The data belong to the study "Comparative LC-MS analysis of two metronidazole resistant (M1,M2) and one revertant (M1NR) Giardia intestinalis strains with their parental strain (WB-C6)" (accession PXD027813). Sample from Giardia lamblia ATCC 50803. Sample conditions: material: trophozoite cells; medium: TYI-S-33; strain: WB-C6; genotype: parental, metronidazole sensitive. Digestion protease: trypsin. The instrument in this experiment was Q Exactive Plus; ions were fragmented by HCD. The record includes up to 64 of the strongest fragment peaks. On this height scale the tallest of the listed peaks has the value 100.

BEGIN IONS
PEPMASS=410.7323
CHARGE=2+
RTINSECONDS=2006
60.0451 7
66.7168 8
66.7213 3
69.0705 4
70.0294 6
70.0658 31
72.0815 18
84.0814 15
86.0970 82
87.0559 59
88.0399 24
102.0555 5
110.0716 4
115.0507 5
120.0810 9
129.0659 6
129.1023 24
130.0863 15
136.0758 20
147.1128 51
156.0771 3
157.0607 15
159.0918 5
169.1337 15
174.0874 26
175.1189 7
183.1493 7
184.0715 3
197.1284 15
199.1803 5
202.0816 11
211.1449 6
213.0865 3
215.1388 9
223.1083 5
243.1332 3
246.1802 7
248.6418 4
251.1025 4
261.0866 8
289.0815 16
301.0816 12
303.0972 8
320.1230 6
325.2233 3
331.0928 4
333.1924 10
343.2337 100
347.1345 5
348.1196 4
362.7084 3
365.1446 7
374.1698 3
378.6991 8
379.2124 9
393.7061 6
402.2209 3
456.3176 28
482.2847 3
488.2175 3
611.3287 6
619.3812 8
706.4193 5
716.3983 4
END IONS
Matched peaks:
147.1128 y1 +K
246.1802 y2 +V
343.2337 y3 +P
456.3176 y4 +I
619.3812 y5 +Y
706.4193 y6 +S
202.0816 b2 +NS
365.1446 b3 +Y
129.1023 y1-H2O
130.0863 y1-NH3
325.2233 y3-H2O
184.0715 b2-H2O
347.1345 b3-H2O
348.1196 b3-NH3
87.0559 a1
174.0874 a2
402.2209 p-NH3^2
169.1337 internal PV-CO
183.1493 internal IP-CO
197.1284 internal PV
211.1449 internal IP
223.1083 internal SY-CO
251.1025 internal SY
60.0451 Imm-S
70.0658 Imm-P
72.0815 Imm-V
84.0814 Imm-K-NH3
86.0970 Imm-L/I
136.0758 Imm-Y
Leading candidate: NSYIPVK
Confidence: 99%
Modifications: none | Calculated mass: 819.4491 Da | Error: +1.2 ppm | Bond coverage: 6 of 6 | Source protein: Bip (GL50803_0017121, A0A644F4P9) | Protein positions: 444-450 | Organism: Giardia intestinalis | Measured neutral mass: 819.450 Da